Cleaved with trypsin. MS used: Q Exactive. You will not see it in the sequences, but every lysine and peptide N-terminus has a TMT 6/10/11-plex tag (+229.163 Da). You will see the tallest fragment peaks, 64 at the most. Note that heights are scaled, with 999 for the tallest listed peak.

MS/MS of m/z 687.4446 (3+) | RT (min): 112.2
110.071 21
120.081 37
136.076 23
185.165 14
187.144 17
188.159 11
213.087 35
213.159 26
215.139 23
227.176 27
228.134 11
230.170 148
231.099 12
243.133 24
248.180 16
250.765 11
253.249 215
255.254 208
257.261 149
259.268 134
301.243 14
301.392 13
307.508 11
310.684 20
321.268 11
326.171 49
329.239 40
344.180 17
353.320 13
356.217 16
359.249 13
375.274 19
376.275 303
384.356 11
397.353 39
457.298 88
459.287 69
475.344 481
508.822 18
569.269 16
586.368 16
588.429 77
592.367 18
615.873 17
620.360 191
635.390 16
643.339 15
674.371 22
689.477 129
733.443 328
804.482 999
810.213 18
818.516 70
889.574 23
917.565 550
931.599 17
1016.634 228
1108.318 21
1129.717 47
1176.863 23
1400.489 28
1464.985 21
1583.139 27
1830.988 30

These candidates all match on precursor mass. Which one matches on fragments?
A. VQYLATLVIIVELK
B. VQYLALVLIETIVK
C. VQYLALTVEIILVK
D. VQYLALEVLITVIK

Answer: B
Matched fragment ions of the b and y series: 6 for A, 14 for B, 9 for C and 9 for D.

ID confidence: 99%
Assigned peaks: 136.076 = imm. Y; 185.165 = LV-CO internal; 187.144 = TI-CO internal; 213.087 = ET-H2O internal; 213.159 = LV internal; 215.139 = TI internal; 227.176 = LI internal; 230.170 = cleaved tag; 231.099 = ET internal; 243.133 = IE internal; 301.243 = a1; 326.171 = IET-H2O internal; 329.239 = b1; 344.180 = IET internal; 356.217 = LIE internal; 359.249 = y1-NH3; 376.275 = y1; 457.298 = b2; 475.344 = y2; 588.429 = y3; 592.367 = a3; 620.360 = b3; 689.477 = y4; 733.443 = b4; 804.482 = b5; 818.516 = y5; 889.574 = a6; 917.565 = b6; 931.599 = y6; 1016.634 = b7; 1129.717 = b8